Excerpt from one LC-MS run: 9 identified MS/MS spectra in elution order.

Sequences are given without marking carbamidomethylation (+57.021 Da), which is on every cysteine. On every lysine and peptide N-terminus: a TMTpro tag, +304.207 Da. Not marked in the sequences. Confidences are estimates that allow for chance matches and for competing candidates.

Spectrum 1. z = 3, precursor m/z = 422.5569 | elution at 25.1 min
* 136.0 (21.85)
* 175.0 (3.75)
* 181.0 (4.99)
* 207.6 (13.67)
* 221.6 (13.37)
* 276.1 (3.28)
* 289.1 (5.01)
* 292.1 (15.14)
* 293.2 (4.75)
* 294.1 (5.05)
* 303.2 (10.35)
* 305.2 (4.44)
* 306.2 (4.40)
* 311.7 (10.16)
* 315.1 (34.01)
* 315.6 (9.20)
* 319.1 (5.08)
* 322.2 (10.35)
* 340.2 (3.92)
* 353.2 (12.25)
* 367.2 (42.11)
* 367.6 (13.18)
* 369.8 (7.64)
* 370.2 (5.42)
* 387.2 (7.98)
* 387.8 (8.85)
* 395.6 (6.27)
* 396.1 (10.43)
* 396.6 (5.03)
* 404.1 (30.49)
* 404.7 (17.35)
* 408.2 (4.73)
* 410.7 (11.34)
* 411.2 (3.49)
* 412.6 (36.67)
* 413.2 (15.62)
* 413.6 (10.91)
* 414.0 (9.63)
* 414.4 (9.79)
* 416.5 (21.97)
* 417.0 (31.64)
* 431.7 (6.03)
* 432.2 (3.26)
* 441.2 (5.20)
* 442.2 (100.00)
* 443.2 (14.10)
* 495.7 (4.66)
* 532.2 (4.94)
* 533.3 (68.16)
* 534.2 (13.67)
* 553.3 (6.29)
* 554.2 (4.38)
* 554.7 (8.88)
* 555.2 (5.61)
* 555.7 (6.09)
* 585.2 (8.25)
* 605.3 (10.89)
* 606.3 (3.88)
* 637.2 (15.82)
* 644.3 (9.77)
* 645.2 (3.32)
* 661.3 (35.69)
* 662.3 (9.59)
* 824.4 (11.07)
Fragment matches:
136.0,Imm-Y
175.0,y1+
221.6,b1++
276.1,y2+
303.2,b2++
322.2,y5-H2O++
367.2,b3++
387.2,y3-NH3+
404.1,y3+
412.6,y6++
416.5,prec-H2O+++
431.7,b4++
442.2,b1+
443.2,b1+ isotope
495.7,b5++
533.3,y4+
534.2,y4+ isotope
605.3,b2+
606.3,b2+ isotope
644.3,y5-NH3+
645.2,y5-NH3+ isotope
661.3,y5+
662.3,y5+ isotope
824.4,y6+
Peptide: HYQEQTR, probability 0.99

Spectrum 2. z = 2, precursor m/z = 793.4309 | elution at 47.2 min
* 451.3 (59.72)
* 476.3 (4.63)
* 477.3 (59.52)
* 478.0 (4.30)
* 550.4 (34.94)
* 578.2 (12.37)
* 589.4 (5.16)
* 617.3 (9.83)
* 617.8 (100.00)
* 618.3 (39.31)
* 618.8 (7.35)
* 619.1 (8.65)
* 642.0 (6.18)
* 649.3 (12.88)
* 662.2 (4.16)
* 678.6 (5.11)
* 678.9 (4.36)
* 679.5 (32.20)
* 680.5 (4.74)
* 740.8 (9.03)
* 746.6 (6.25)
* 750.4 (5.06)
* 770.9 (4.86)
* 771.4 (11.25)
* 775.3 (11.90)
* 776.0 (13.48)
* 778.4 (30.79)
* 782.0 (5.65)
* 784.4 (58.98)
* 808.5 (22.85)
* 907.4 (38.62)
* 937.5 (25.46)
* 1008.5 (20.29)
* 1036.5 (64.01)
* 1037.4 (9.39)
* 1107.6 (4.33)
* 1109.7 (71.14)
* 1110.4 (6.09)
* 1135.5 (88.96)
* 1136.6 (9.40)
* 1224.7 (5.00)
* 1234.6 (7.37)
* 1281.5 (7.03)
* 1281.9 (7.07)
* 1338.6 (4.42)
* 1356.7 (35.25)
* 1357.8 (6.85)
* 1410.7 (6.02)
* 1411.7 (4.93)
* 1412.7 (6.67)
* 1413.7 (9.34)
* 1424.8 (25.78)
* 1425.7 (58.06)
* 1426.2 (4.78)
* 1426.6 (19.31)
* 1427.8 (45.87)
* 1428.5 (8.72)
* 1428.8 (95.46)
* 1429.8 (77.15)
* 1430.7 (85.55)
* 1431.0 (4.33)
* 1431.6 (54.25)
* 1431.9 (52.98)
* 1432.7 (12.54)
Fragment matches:
451.3,y1+
477.3,b2+
550.4,y2+
578.2,b3+
649.3,b4+
679.5,y3+
680.5,y3+ isotope
750.4,a5+
778.4,b5+
784.4,prec-H2O++
808.5,y4+
907.4,b6+
937.5,y5+
1008.5,y6+
1036.5,b7+
1037.4,b7+ isotope
1107.6,a8+
1109.7,y7+
1135.5,b8+
1136.6,b8+ isotope
1224.7,y8+
Peptide: GDTAEEEVK, probability 0.99

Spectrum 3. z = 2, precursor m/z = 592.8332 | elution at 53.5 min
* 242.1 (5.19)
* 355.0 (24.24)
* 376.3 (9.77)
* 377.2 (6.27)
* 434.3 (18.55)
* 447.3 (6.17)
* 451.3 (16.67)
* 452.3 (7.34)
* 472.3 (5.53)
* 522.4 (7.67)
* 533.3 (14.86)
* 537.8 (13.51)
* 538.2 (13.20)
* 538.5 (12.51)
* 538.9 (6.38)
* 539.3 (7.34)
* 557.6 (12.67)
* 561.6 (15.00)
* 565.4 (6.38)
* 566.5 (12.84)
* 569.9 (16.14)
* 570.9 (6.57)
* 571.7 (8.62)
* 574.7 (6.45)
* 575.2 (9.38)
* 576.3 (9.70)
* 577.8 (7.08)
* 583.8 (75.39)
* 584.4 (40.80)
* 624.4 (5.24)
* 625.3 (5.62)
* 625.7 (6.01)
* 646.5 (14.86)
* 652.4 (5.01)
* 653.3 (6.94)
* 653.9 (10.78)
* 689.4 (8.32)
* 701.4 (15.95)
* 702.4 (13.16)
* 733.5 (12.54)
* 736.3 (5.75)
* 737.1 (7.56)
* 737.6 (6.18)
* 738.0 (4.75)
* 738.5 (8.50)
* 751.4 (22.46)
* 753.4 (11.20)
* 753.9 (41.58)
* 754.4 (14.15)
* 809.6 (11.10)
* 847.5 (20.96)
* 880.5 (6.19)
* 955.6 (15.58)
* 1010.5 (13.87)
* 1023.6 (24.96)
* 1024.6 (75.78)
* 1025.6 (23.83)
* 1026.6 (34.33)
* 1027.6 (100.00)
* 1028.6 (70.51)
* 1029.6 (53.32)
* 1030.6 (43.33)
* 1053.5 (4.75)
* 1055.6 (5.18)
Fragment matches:
376.3,y6++
434.3,b1+
452.3,y3+
533.3,b2+
583.8,prec-H2O++
646.5,b3+
652.4,y5+
733.5,b4+
751.4,y6+
847.5,b5+
1010.5,b6+
Peptide: EVLSNYR, probability 0.99

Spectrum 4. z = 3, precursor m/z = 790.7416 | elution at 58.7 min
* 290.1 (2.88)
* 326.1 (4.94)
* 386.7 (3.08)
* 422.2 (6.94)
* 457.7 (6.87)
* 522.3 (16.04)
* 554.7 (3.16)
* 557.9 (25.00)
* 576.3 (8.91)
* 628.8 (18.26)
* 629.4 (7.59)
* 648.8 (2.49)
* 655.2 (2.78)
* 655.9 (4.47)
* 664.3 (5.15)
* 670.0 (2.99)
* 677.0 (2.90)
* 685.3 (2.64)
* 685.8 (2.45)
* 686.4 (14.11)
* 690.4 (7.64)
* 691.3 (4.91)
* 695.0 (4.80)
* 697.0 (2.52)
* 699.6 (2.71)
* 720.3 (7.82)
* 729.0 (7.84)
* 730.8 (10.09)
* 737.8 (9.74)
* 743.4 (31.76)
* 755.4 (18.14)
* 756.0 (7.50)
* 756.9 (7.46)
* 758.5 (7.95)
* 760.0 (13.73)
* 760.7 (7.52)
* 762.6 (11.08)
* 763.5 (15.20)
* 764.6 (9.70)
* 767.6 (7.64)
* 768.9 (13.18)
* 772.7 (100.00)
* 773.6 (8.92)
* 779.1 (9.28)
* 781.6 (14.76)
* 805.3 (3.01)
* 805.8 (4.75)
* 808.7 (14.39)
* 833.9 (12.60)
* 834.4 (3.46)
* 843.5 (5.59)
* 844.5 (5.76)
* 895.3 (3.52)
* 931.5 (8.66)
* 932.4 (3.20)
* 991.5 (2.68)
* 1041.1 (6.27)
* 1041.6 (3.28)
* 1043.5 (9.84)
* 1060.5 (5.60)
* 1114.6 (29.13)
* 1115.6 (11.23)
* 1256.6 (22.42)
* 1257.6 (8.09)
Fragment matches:
290.1,y2+
557.9,b9++
576.3,b3+
628.8,y12++
664.3,y13++
686.4,y6+
729.0,y14++
743.4,y7+
772.7,b5+
773.6,b5+ isotope
843.5,b6+
844.5,y8+
931.5,y9+
932.4,y9+ isotope
1041.1,b19++
1043.5,b8+
1060.5,y10+
1114.6,b9+
1115.6,b9+ isotope
1256.6,y12+
1257.6,y12+ isotope
Peptide: EAAPVAAEAPVESTGPEAVDR, probability 0.99

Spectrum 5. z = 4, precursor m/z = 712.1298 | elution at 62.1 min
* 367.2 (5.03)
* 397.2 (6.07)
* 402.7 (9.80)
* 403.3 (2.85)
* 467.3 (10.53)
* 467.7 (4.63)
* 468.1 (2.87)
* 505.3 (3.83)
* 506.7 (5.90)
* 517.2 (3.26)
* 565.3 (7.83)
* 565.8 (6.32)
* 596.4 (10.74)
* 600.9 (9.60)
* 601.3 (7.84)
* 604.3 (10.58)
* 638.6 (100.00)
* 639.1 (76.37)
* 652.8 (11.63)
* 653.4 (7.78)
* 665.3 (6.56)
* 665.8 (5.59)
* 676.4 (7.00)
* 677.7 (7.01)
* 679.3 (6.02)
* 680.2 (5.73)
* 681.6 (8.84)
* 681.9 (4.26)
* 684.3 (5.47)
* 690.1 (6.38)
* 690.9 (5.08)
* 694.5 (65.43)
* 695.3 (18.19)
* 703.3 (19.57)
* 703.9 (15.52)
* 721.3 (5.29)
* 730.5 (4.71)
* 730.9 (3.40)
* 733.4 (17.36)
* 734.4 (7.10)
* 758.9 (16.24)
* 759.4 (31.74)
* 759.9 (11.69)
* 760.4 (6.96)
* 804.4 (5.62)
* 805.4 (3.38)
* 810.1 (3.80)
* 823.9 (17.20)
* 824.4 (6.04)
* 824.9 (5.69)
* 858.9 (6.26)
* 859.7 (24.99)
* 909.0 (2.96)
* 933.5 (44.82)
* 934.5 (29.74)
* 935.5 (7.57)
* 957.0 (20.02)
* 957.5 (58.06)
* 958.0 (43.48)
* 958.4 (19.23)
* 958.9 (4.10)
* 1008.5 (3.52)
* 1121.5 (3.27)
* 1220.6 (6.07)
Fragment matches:
402.7,b5++
467.3,b6++
505.3,b2+
596.4,y5+
600.9,b9++
604.3,b3+
638.6,y19+++
681.6,y20+++
733.4,b4+
734.4,b4+ isotope
759.4,y15++
804.4,b5+
805.4,b5+ isotope
823.9,y16++
858.9,y17++
933.5,b6+
934.5,b6+ isotope
957.5,y19++
1121.5,y22++
Peptide: EAVEAEPVAEPVAEPVADAAPARPR, probability 0.90

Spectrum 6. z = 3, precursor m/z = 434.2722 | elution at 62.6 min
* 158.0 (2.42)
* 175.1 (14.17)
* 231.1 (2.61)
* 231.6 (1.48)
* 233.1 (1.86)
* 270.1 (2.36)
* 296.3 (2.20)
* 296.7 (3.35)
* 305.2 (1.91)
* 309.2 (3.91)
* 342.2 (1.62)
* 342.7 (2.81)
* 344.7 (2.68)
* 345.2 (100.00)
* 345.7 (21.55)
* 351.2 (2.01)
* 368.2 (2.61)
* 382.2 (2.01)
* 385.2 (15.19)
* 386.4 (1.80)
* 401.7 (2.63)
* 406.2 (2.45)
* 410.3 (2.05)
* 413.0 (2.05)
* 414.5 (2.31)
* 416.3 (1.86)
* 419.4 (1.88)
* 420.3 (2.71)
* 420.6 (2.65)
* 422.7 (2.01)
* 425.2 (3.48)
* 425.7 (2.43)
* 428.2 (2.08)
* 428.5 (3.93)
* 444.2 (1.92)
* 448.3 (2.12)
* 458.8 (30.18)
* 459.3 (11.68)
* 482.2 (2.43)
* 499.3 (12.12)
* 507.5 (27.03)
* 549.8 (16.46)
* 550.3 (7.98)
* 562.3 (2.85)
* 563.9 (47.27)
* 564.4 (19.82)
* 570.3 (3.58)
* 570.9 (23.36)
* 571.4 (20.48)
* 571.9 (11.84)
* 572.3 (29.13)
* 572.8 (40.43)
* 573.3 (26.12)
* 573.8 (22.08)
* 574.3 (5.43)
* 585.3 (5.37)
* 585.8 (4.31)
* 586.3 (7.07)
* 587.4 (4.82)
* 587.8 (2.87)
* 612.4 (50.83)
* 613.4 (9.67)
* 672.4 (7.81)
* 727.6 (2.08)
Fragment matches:
175.1,y1+
345.2,b3++
368.2,y3-NH3+
385.2,y3+
386.4,y3+ isotope
401.7,b4++
458.8,b5++
499.3,y4+
507.5,b6++
563.9,b7++
612.4,y5+
613.4,y5+ isotope
672.4,b3-NH3+
Peptide: RIDINPLR, probability 0.99

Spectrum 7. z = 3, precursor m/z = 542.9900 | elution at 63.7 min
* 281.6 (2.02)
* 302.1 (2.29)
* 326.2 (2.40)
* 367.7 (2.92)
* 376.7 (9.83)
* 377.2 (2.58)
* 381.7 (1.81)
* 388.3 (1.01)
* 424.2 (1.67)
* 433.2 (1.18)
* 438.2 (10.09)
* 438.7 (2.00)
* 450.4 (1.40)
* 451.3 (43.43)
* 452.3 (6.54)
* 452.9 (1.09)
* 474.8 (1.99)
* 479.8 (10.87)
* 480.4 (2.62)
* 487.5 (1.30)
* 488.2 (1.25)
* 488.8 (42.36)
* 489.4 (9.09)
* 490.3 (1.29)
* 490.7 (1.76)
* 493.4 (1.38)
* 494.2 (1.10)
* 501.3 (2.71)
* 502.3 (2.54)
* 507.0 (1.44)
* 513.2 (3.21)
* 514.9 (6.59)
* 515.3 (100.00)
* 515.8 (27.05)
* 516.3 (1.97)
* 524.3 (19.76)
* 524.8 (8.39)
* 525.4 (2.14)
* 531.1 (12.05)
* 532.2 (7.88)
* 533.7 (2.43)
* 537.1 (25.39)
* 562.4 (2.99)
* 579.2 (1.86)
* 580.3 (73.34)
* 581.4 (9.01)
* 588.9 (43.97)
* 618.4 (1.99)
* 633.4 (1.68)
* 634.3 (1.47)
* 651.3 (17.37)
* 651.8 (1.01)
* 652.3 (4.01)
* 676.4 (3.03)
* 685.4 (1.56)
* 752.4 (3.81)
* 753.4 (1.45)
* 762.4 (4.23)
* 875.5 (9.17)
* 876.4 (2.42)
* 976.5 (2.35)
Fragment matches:
326.2,y3++
376.7,y4++
438.2,b6++
451.3,y1+
452.3,y1+ isotope
479.8,b7-H2O++
488.8,b7++
489.4,b2+
490.3,b2+ isotope
537.1,prec-H2O+++
588.9,b9++
651.3,y3+
752.4,y4+
753.4,y4+ isotope
875.5,b6+
876.4,b6+ isotope
976.5,b7+
Peptide: ALVDGDTVTK, probability 0.98

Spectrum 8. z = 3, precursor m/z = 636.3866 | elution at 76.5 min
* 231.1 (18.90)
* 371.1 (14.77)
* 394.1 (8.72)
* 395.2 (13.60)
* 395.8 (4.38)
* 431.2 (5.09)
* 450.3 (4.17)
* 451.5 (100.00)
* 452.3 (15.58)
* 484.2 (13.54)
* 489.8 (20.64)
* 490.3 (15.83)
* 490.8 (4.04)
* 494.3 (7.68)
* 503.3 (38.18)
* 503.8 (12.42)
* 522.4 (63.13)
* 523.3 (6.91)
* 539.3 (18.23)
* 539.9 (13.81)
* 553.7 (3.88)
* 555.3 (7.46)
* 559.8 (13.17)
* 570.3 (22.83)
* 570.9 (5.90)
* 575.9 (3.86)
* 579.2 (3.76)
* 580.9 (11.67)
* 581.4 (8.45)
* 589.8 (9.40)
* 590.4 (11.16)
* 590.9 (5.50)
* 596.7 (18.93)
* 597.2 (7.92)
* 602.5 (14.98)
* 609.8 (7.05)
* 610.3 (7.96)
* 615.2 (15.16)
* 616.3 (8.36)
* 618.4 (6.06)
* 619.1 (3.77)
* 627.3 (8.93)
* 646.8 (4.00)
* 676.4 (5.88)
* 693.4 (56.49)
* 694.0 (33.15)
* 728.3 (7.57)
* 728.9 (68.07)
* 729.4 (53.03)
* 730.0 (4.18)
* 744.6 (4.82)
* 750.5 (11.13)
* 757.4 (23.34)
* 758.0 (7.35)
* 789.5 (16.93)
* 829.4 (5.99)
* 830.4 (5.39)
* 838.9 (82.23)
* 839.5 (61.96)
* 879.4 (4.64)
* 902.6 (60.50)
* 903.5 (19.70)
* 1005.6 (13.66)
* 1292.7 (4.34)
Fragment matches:
395.2,b5++
451.5,y1+
452.3,y1+ isotope
494.3,y7-H2O++
503.3,y7++
522.4,y2+
523.3,y2+ isotope
559.8,y8++
570.3,b9-H2O++
579.2,b9++
618.4,y3-NH3+
676.4,b4+
693.4,b11++
728.9,b12++
750.5,y4+
789.5,b5+
902.6,b6+
903.5,b6+ isotope
1005.6,y7+
Peptide: SANVILPSADLAK, probability 0.99

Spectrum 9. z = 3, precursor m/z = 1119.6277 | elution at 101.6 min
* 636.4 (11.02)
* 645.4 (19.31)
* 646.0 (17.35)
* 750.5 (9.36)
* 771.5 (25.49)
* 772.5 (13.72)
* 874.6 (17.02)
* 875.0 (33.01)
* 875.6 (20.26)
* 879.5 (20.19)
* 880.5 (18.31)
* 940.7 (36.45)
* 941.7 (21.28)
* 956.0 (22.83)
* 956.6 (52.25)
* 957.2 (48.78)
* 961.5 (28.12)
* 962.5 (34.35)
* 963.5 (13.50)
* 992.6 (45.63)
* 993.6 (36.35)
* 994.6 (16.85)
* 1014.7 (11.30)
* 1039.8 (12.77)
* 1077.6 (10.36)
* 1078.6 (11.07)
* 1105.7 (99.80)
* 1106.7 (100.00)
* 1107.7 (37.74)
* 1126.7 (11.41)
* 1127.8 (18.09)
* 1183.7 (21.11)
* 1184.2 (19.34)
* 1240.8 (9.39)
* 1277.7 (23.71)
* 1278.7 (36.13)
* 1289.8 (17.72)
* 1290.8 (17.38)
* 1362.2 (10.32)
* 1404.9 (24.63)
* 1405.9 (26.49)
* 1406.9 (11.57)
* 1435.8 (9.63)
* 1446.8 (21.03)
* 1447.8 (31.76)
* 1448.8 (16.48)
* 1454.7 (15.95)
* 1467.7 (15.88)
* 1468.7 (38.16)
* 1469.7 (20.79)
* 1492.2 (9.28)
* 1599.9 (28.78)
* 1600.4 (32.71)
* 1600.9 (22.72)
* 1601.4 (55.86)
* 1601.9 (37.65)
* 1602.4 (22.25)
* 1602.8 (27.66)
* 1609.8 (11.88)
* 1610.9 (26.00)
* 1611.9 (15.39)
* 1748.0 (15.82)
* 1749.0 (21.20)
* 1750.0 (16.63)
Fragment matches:
636.4,b3+
645.4,y6++
750.5,b4+
874.6,y10++
879.5,b5+
940.7,y3+
941.7,y3+ isotope
956.0,y11++
957.2,y19+++
992.6,b6+
993.6,b6+ isotope
1039.8,y4+
1105.7,b7+
1126.7,y5+ or y14++
1289.8,y6+
1290.8,y6+ isotope
1404.9,y7+
1405.9,y7+ isotope
1446.8,b10+
1609.8,b11+
1748.0,y10+
1749.0,y10+ isotope
Peptide: ALFNELLPEDYPFVDYSVGKK, probability 0.99

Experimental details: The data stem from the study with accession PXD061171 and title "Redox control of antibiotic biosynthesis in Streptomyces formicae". Source species: Streptomyces formicae. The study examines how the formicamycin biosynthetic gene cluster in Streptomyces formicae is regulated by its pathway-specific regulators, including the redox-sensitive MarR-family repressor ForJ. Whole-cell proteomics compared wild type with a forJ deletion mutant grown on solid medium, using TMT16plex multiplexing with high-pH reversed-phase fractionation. Biomass from SFM agar (5 days, cellophane) lysed in SDS, chloroform/methanol precipitation, trypsin digestion in SDC, TMT16plex labelling, pooled, high-pH reversed-phase fractionation, LC-MS/MS on Orbitrap Eclipse. Experimental condition: material: whole-cell biomass; medium: SFM agar; time: 5 days growth. Cleavage enzyme: trypsin. The instrument was Orbitrap Eclipse, and the fragmentation method was CID. Fragment tolerance: 0.5 m/z.